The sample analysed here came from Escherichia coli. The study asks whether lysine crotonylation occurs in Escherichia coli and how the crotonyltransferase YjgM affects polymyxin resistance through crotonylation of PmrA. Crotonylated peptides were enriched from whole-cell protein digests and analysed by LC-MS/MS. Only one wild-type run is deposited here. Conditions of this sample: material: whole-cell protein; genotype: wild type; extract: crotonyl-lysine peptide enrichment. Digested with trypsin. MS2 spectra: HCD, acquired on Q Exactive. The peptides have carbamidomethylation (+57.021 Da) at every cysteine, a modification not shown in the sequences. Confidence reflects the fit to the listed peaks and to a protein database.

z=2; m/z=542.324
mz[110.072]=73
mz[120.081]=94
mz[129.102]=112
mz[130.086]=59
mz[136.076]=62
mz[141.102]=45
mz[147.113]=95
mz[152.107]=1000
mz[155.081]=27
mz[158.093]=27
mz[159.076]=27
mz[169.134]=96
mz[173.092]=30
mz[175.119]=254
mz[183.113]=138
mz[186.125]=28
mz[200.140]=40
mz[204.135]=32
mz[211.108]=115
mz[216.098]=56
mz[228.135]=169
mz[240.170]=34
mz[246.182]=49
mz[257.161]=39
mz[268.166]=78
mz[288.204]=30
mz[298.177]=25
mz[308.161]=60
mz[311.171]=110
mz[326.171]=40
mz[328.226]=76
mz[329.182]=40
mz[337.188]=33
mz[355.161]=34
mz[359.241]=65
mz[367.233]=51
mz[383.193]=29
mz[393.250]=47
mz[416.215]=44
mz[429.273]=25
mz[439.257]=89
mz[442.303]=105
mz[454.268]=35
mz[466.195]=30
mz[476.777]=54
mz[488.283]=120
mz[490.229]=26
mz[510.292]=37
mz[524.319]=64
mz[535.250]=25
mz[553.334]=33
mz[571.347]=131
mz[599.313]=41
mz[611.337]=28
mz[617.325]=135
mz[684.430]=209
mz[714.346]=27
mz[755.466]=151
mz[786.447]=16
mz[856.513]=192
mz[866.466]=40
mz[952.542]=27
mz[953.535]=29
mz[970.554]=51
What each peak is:
129.10 y1-H2O
130.09 y1-NH3
147.11 y1
200.14 a2
211.11 b2-NH3
228.14 b2
246.18 y2
311.17 b3-H2O
329.18 b3
383.19 b4-NH3
439.26 int. LEK(+68.03)
442.30 y3
476.78 y8-H2O++
510.29 int. ALEK(+68.03)
553.33 y4-H2O
571.35 y4
684.43 y5
755.47 y6
856.51 y7
952.54 y8-H2O
953.54 y8-NH3
970.55 y8
Sequence: LNTALEK(+68.03)VK (0.99)
Mods: crotonylation on K7
Calculated monoisotopic mass: 1082.6336 Da
Share of listed intensity explained: 37%
Precursor neutral mass: 1082.633 Da
Residues the ladder does not order: none